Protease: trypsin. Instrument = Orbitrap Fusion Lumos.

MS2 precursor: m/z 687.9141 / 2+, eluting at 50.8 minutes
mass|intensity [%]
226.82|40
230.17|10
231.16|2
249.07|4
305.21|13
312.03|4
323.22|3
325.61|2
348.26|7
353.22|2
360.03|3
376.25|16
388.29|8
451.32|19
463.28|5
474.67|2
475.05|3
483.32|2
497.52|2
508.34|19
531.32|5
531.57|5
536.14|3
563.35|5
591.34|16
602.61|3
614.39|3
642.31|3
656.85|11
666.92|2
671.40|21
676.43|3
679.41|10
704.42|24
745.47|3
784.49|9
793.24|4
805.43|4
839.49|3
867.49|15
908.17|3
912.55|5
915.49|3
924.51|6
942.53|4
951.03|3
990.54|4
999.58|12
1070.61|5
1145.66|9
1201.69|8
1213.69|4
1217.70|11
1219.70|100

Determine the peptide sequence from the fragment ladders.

The neutral mass is 1373.814 Da for the 2+ precursor at m/z 687.9141.

In the y series, reading runs from the C-terminus and begins at water plus a proton (19.018):
y1 451.32: +432.30 = K(+304.21)
y2 508.34: +57.02 = G
y3 671.40: +163.06 = Y
y4 784.49: +113.09 = L/I
y ion 912.55: +128.06 = a gap (could be Q, or A + G, in either order)
y ion 999.58: +87.03 = S
Step from the final y ion to the whole peptide (MH+): 375.24 = A with the terminal +304.21

b ladder (N-terminus first), start = proton (1.007):
b1 376.25: +375.24 = A with the terminal +304.21
b2 463.28: +87.03 = S
b ion 591.34: +128.06 = a gap (could be Q, or A + G, in either order)
b ion 704.42: +113.08 = L/I
b ion 867.49: +163.07 = Y
b ion 924.51: +57.02 = G
Gap from the last b ion to MH+ - H2O: 432.30 = K(+304.21)

The steps fix [TMTpro]-AS<128.06>LYGK[TMTpro], where a mass stands for residues that they leave open. I and L are not distinguished.

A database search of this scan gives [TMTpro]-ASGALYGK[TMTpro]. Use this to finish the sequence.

128.06 Da is GA, whose residues add up to 128.059.
The whole peptide comes to 1373.816 Da, against 1373.814 measured.

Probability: 0.99
Matched peaks: 305.21 tag ion, 348.26 a1, 376.25 b1, 451.32 y1, 463.28 b2, 508.34 y2, 563.35 a4, 591.34 b4, 671.40 y3, 676.43 a5, 704.42 b5, 784.49 y4, 839.49 a6, 867.49 b6, 912.55 y6, 924.51 b7, 999.58 y7